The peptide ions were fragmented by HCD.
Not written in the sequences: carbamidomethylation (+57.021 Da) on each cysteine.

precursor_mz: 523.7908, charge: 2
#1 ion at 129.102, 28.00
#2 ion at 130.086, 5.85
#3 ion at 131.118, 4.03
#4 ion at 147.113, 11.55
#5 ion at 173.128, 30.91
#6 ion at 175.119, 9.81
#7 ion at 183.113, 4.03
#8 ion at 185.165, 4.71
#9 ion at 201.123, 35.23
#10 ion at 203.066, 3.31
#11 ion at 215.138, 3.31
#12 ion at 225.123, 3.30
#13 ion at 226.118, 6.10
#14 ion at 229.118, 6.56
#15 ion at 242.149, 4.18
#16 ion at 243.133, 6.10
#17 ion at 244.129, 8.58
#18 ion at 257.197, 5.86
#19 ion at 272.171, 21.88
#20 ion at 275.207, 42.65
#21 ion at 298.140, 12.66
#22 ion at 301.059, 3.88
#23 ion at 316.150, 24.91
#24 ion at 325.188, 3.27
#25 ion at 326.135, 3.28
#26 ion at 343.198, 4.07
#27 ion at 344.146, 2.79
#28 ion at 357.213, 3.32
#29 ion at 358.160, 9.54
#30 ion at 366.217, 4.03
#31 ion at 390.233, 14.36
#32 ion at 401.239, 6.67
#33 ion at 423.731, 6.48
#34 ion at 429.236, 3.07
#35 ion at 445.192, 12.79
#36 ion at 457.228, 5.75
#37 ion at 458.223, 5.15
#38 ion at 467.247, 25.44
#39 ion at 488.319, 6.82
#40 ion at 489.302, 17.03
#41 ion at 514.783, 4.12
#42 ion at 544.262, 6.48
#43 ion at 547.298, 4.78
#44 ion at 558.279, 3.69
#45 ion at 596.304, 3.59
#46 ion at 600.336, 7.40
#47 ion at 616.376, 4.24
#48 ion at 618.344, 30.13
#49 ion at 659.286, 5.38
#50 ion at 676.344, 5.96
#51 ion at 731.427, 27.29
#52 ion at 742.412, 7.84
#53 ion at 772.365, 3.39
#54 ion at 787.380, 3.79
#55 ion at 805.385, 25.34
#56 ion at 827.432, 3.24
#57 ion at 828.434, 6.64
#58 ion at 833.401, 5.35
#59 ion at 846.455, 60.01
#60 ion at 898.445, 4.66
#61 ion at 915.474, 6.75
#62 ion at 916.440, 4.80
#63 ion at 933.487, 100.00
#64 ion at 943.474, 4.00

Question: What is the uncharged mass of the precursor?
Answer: The m/z less the proton mass (1.00728), all multiplied by 2, is 1045.567 Da.

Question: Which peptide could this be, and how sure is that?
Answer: ISDIEVDKK (high, 99%)

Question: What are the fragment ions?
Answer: y8 (933.487) | y7 (846.455) | y2 (275.207) | b2 (201.123) | a2 (173.128) | y5 (618.344) | y1-18 (129.102) | y6 (731.427) | y8^2 (467.247) | b3 (316.150) | y4 (489.302) | y3 (390.233) | internal SDIE (445.192) | b3-18 (298.140) | y1 (147.113) | internal DIE (358.160) | internal DK (244.129) | y5-18 (600.336) | y8-18 (915.474) | a4 (401.239) | internal DI (229.118) | y7^2 (423.731) | internal IE (243.133) | y2-18 (257.197) | y1-17 (130.086) | internal DIEV (457.228) | precursor-18^2 (514.783) | internal VDK (343.198) | y6^2 (366.217) | b2-18 (183.113) | b5 (558.279) | b7 (772.365) | y6-18^2 (357.213) | internal SD (203.066) | internal IE-28 (215.138) | internal IE-18 (225.123) | internal EVD-18 (326.135) | b4 (429.236) | internal EVD (344.146)